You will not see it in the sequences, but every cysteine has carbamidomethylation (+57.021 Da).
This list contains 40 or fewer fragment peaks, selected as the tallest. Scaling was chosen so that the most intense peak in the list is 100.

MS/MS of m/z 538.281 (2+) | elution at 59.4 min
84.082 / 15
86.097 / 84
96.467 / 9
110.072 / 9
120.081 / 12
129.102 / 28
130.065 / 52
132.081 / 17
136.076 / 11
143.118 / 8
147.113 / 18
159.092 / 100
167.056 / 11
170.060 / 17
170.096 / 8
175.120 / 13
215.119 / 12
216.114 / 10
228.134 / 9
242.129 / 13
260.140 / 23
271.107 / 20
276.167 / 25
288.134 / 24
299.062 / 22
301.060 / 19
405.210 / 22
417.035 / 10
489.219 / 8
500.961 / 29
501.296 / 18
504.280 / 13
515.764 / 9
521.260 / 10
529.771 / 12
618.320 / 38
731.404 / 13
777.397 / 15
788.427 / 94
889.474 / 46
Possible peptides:
#1 WTGINVETR: almost certain
Mods: none | Chemical formula: C47H74N14O15 | Share of listed intensity explained: 56% | Bonds covered: 8 of 8 | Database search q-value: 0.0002 | Taxon: Pristionchus pacificus | Precursor neutral mass: 1074.547 Da | Order not fixed by the main ion series: none
Annotated peaks: {"immonium L/I": 86.097, "immonium W": 159.092, "y1+": 175.120, "internal IN": 228.134, "a2+": 260.140, "y2+": 276.167, "b2+": 288.134, "y3+": 405.210, "y4+": 504.280, "parent-NH3++": 529.771, "y5+": 618.320, "y6+": 731.404, "y7+": 788.427, "y8+": 889.474}

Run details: Species in the dataset: Caenorhabditis briggsae and Pristionchus pacificus. Recorded for this sample: material: whole animals (gravid adults); genotype: wild type; treatment: IgG control (rabbit IgG); time: adult; extract: immunoprecipitation. For digestion, trypsin was used. Setup: Q Exactive Plus, HCD.